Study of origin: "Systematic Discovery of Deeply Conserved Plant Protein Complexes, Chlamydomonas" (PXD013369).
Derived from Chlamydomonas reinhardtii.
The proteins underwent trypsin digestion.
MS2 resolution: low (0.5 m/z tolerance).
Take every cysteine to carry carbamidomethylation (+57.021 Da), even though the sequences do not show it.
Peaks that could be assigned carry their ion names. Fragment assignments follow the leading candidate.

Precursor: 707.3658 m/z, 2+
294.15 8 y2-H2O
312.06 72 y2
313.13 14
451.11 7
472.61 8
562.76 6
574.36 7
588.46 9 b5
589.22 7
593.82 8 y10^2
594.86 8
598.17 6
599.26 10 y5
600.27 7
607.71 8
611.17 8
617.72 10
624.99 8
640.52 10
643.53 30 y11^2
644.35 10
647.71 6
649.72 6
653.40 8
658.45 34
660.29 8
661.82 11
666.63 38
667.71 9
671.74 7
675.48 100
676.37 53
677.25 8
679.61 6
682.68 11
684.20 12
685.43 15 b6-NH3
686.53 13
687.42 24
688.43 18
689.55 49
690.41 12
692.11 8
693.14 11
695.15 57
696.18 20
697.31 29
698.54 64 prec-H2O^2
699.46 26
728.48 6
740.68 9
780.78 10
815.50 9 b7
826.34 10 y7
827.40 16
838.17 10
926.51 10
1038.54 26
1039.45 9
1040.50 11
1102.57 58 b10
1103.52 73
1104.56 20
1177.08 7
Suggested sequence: KVM[Oxidation]NVNLTADHR
Reliability: confident, 98%
Other possibilities: none
Mods: oxidation on M3 | Formula: C58H100N20O19S | Precursor mass error: -1.7 ppm | Intensity explained: 24% | Protein match: Dihydrolipoamide acetyltransferase component of pyruvate dehydrogenase complex (CHLRE_03g158900v5, A0A2K3DW88) | Position in protein: 457-468 | Protein's organism: Chlamydomonas reinhardtii